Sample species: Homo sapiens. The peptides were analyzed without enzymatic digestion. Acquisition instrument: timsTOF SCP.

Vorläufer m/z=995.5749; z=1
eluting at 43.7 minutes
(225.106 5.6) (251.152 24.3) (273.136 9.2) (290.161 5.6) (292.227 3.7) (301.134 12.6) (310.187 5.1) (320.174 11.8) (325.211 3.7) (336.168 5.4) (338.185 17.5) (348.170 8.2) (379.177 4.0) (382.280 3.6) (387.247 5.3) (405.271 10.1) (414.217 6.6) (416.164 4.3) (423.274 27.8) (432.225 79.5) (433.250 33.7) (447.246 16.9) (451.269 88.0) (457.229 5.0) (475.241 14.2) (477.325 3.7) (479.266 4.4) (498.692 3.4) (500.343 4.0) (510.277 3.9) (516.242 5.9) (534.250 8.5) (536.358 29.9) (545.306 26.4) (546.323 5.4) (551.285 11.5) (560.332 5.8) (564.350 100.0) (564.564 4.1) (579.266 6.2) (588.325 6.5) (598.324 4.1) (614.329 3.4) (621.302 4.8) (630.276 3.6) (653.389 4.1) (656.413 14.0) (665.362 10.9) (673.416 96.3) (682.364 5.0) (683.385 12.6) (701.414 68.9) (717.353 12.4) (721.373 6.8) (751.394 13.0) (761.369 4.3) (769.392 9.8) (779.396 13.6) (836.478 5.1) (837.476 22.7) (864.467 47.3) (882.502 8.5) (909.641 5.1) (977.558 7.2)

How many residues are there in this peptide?
8 residues in total.

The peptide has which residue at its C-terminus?
Leucine or isoleucine, symbol L/I.

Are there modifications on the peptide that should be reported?
No, nothing to report.

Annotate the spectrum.
b5+ 564.350, a6+ 673.416, b4+ 451.269, y3+ 432.225, b6+ 701.414, b7+ 864.467, b4-H2O+ 433.250, a5+ 536.358, a4+ 423.274, y4+ 545.306, int. HL 251.152, int. LSH 338.185, int. SHLH 475.241, y6-H2O+ 751.394, int. HY 301.134, b6-H2O+ 683.385, int. LSH-H2O 320.174, y6+ 769.392, int. HY-CO 273.136, y7+ 882.502, precursor-H2O+ 977.558, y3-H2O+ 414.217, b5-H2O+ 546.323, a7+ 836.478, y5+ 682.364

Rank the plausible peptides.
{"LLSHLHYL": "firm"}

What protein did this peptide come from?
Transcriptional regulator ERG (ERG, P11308), residues 188 to 195.